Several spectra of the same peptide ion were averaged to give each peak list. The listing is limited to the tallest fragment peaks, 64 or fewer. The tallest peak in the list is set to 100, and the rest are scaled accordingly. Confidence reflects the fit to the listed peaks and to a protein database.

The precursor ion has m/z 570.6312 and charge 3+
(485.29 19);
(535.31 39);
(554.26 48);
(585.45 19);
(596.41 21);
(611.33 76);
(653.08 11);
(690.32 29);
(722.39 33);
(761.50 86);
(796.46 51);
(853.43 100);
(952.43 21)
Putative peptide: KLNSAVFPGGQGGPLMH
Probability correct: 0.90
PTMs: none | Chemical formula: C76H120N22O21S | Bonds covered: 4 of 16 | Source protein: Serine hydroxymethyltransferase (glyA, P0A825) | Taxon: Escherichia coli
Identified fragments:
(485.29 19) <?>;
(535.31 39) <?>;
(554.26 48) <y5+>;
(585.45 19) <a6+>;
(596.41 21) <b6-NH3+>;
(611.33 76) <y6+>;
(653.08 11) <?>;
(690.32 29) <?>;
(722.39 33) <?>;
(761.50 86) <?>;
(796.46 51) <y8+>;
(853.43 100) <y9+>;
(952.43 21) <?>

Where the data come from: The sample derives from Escherichia coli. Fragmentation type: HCD. Fragment masses are of low resolution, good to about 0.5 m/z.